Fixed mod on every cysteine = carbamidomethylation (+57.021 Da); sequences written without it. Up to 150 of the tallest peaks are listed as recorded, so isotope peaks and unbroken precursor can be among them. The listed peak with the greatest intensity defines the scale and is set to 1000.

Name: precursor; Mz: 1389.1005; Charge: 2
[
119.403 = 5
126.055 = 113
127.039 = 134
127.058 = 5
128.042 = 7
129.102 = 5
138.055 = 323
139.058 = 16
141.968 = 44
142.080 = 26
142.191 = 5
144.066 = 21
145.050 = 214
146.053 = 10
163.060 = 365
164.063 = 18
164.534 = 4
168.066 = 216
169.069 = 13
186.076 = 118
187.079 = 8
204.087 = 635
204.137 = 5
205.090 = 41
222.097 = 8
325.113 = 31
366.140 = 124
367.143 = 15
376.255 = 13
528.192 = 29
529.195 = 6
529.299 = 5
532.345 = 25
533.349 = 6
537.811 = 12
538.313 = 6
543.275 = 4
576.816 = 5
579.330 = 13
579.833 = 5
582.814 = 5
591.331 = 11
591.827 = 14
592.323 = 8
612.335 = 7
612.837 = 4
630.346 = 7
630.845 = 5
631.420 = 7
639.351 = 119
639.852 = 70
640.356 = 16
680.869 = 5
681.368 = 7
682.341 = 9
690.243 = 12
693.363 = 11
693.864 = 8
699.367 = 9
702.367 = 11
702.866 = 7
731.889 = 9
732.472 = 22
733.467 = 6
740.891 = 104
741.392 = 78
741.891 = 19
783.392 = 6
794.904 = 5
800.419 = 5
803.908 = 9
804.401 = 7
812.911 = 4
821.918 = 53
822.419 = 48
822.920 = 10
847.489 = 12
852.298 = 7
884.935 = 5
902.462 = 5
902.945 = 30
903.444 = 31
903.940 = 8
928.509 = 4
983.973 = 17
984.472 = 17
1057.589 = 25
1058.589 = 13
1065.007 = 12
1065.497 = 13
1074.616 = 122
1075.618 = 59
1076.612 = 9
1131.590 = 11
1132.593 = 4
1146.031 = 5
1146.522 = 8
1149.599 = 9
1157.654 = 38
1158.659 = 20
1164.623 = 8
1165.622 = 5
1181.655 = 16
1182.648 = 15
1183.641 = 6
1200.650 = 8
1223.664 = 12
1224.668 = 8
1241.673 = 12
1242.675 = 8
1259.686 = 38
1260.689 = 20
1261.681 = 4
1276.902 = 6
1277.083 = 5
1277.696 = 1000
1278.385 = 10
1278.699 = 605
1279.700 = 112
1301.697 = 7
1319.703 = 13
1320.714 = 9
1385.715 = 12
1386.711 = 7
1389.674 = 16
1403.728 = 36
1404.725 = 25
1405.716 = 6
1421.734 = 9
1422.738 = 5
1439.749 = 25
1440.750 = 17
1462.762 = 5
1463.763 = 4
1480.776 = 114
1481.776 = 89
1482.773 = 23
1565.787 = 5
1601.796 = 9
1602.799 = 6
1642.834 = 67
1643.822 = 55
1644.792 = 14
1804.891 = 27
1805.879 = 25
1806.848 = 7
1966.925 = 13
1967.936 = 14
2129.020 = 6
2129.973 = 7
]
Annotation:
m/z 376.255: y_3
m/z 532.345: y_5
m/z 732.472: y_7
m/z 847.489: y_8
m/z 129.102: y_1-H2O
m/z 138.055: ox HexNAc fragment
m/z 144.066: ox HexNAc fragment
m/z 168.066: ox HexNAc-2H2O
m/z 186.076: ox HexNAc-H2O
m/z 204.087: ox HexNAc
m/z 366.140: ox HexHexNAc
m/z 528.192: ox Hex2HexNAc
m/z 537.811: Y0 2+
m/z 639.351: Y1 2+
m/z 740.891: Y2 2+
m/z 821.918: Y3 2+
m/z 902.945: Y4 2+
m/z 983.973: Y5 2+
m/z 1074.616: Y0
m/z 1277.696: Y1
m/z 1480.776: Y2
m/z 1642.834: Y3
m/z 1804.891: Y4
m/z 1966.925: Y5
m/z 139.058: ox HexNAc fragment M+1
m/z 169.069: ox HexNAc-2H2O M+1
m/z 187.079: ox HexNAc-H2O M+1
m/z 205.090: ox HexNAc M+1
m/z 367.143: ox HexHexNAc M+1
m/z 529.195: ox Hex2HexNAc M+1
m/z 533.349: y_5 M+1
m/z 538.313: Y0 2+ M+1
m/z 639.852: Y1 2+ M+1
m/z 640.356: Y1 2+ M+2
m/z 741.392: Y2 2+ M+1
m/z 741.891: Y2 2+ M+2
m/z 822.419: Y3 2+ M+1
m/z 822.920: Y3 2+ M+2
m/z 903.444: Y4 2+ M+1
m/z 903.940: Y4 2+ M+2
m/z 984.472: Y5 2+ M+1
m/z 1075.618: Y0 M+1
m/z 1076.612: Y0 M+2
m/z 1278.699: Y1 M+1
m/z 1279.700: Y1 M+2
m/z 1481.776: Y2 M+1
m/z 1482.773: Y2 M+2
m/z 1967.936: Y5 M+1
Putative IDs: {"LN(+1702.58)DTVGVTKK": "very likely, 90%"}
PTMs: an N-glycan of composition HexNAc2Hex8 on N2 | Molecular formula: C110H189N15O66 | Precursor error: -1.1 ppm | Cleavages seen: 4 of 9 | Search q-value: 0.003 | Measured neutral mass: 2776.186 Da | Order not shown by the fragments: L1-N2, T4-V5, G6-V7, T8-K10

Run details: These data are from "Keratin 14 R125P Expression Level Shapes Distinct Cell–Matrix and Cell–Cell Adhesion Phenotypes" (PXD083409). This one is from Homo sapiens. Sample conditions: material: integrin adhesion complexes from keratinocytes; time: 72 h culture; extract: DTBP-crosslinked integrin adhesion complex isolation, in-gel trypsin digestion. Cleaved with trypsin. The instrument in this experiment was Q Exactive HF.